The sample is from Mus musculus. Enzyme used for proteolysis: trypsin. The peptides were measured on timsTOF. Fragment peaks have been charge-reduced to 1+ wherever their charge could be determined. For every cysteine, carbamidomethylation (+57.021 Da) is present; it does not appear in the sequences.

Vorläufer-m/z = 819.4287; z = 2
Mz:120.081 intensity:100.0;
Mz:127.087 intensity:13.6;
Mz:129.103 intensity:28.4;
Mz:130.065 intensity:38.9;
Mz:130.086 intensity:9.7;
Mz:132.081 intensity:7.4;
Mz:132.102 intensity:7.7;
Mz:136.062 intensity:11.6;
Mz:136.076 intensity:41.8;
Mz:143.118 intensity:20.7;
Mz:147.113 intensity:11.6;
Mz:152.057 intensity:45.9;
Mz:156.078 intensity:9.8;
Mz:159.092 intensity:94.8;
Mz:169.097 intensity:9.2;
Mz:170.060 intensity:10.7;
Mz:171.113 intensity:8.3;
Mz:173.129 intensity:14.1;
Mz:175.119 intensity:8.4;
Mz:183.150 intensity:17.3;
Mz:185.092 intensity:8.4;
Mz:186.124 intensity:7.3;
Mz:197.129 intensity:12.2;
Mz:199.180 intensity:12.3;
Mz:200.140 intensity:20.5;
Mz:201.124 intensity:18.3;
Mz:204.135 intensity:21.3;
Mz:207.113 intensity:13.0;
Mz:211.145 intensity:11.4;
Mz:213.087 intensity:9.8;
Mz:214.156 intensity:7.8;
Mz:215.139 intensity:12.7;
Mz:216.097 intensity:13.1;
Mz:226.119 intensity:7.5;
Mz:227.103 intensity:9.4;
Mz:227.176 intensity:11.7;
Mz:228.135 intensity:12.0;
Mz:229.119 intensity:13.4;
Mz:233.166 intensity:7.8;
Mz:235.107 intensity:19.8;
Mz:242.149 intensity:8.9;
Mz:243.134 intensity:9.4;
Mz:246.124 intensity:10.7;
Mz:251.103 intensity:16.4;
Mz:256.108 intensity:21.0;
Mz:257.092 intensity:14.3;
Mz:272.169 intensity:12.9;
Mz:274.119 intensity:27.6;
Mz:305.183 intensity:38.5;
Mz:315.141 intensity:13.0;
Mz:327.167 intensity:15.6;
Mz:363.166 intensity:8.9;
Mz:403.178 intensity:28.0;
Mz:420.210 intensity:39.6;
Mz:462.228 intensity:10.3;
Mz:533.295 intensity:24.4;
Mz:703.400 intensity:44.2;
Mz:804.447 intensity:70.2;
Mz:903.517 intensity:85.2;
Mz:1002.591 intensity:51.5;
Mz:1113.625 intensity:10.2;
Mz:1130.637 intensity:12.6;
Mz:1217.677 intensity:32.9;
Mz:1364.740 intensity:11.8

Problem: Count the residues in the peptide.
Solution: 15 residues long.

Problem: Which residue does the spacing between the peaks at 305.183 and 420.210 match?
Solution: Measured gap 115.027 versus residue mass 115.027: a match to aspartate (D).

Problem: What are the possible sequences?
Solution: WSFSQVVTGLIDTGK
Probability: 99%

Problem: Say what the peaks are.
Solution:
147.113,y1
204.135,y2
305.183,y3
420.210,y4
533.295,y5
703.400,y7
804.447,y8
903.517,y9
1002.591,y10
1130.637,y11
1217.677,y12
1364.740,y13
274.119,b2
129.103,y1-H2O
130.086,y1-NH3
186.124,y2-H2O
1113.625,y11-NH3
256.108,b2-H2O
403.178,b3-H2O
246.124,a2
143.118,int. GL-CO
171.113,int. GL
173.129,int. VT-CO
199.180,int. LI-CO
200.140,int. QV-CO
201.124,int. VT
207.113,int. SF-CO
216.097,int. SQ
227.176,int. LI
228.135,int. QV
229.119,int. ID
235.107,int. SF
363.166,int. FSQ
120.081,imm(F)
159.092,imm(W)

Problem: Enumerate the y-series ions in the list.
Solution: y1, y2, y3, y4, y5, y7, y8, y9, y10, y11, y12 and y13.

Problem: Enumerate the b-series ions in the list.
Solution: b2.

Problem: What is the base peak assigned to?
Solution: m/z 120.081 is identified as imm(F), representing the immonium ion of phenylalanine.

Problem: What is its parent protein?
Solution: Superkiller complex protein 3 (Skic3, F8VPK0), residues 1326 to 1340.